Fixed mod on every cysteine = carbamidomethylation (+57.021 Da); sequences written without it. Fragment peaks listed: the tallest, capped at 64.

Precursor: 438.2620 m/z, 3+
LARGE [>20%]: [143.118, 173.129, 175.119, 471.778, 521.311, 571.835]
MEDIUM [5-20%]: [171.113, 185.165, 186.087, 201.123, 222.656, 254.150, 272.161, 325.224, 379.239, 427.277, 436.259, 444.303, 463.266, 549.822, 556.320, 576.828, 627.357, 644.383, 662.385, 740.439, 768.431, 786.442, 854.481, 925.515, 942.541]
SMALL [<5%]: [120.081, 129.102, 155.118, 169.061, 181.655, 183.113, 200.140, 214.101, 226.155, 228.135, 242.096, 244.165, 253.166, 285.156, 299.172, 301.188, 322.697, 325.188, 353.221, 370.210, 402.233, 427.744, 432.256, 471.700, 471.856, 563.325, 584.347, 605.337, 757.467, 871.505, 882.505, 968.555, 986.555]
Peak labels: {"471.778": "y8++", "571.835": "y10++", "143.118": "a2+", "521.311": "y9++", "173.129": "internal TV-CO", "175.119": "y1+", "627.357": "y5-NH3+", "436.259": "y7++", "925.515": "y8-NH3+", "254.150": "b3-H2O+", "201.123": "internal TV", "556.320": "b6+", "171.113": "b2+", "644.383": "y5+", "740.439": "b8+", "186.087": "internal AN", "272.161": "b3+", "379.239": "y6++", "444.303": "y3+", "854.481": "y7-NH3+", "222.656": "y3++", "942.541": "y8+", "427.277": "y3-NH3+", "463.266": "y8-NH3++", "183.113": "internal TV-H2O", "299.172": "internal ANL", "427.744": "y7-NH3++", "200.140": "internal NL-CO", "244.165": "a3+", "285.156": "internal VAN", "563.325": "y10-NH3++", "871.505": "y7+", "228.135": "internal NL", "322.697": "y5++", "370.210": "internal ANLA", "757.467": "y6+", "432.256": "precursor-H2O+++", "353.221": "b4-H2O+"}
Possible peptides:
* GLTVANLAELRR 99%
Modified residues: none
Chemical formula: C56H101N19O17
Calculated monoisotopic mass: 1311.7623 Da
Explained intensity: 81%
Protein match: Large ribosomal subunit protein uL10 (rplJ, P9WHE7)
Precursor neutral mass: 1311.764 Da
Stretches of unproven order: G1-L2, L10-R11

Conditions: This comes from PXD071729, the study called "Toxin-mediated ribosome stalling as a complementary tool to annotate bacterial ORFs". The sample derives from Mycobacterium tuberculosis H37Rv. The peptides result from digestion with trypsin. The spectra were recorded on Orbitrap Eclipse.